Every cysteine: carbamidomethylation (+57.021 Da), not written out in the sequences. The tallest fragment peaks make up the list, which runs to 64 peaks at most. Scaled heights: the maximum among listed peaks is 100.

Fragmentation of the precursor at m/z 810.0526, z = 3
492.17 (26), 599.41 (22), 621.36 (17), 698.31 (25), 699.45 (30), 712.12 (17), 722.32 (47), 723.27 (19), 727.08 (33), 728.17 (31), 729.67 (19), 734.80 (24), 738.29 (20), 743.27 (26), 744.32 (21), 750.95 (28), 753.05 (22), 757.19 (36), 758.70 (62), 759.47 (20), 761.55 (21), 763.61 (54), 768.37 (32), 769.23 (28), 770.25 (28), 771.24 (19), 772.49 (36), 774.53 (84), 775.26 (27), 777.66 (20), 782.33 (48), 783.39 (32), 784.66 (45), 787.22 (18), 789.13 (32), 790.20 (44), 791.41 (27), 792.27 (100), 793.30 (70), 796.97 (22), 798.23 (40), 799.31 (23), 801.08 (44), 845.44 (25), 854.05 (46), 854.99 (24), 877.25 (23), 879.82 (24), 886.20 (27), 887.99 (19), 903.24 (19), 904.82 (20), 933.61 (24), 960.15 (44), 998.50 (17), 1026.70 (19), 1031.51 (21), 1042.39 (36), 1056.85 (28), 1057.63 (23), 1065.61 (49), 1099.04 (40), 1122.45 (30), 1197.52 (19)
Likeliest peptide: NALDFNDLGATVM(+15.99)DNVTEFLGR [firm, 99%]
Chemical formula: C104H162N28O37S | Calculated monoisotopic mass: 2427.1376 Da | Intensity explained: 32% | Observed mass: 2427.136 Da | Order not fixed by the main ion series: N1-A2, D4-N6, T11-V12, M13-V16, G21-R22
Peak identities: {"y4": 492.17, "y10++": 599.41, "y5": 621.36, "y12++": 699.45, "y6": 722.32, "y6 M+1": 723.27, "y13++": 734.80, "y14++": 763.61, "b7": 790.20, "b16++": 854.05, "y16++": 877.25, "b8-NH3": 886.20, "b8": 903.24, "b9 or b18-H2O++": 960.15, "b10": 1031.51, "b19++": 1042.39, "y19++": 1065.61, "b20++": 1099.04, "y20++": 1122.45, "y10": 1197.52}

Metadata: The enzyme used for digestion was trypsin. Fragmented by CID. The fragment scans are low resolution (about ±0.5 m/z).